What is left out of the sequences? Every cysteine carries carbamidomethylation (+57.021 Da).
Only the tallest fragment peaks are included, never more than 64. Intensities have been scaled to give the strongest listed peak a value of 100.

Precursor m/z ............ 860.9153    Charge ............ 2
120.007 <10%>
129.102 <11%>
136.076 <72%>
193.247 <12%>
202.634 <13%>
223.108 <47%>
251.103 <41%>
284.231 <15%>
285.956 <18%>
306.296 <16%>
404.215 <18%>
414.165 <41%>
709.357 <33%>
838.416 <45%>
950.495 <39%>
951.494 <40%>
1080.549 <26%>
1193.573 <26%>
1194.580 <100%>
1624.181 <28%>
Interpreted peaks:
mz,ion
404.215,y4
709.357,y7 +SFA
950.495,y9 +IQ
1193.573,y11 +NE
251.103,b2 +SY
414.165,b3 +Y
129.102,y1-H2O
223.108,a2
136.076,Imm-Y
951.494,y9 M+1
1194.580,y11 M+1
Plausible peptides:
1. SYYLNEIQSFAGAEK via the M+1 peak (confidence 80%)
2. SYYLN[+0.9840]EIQSFAGAEK (confidence 5%)
Protein's organism: Homo sapiens
Measured neutral mass: 1719.816 Da (M+1 peak)

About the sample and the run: Species: Homo sapiens. enzyme=trypsin. Fragmentation was carried out by HCD.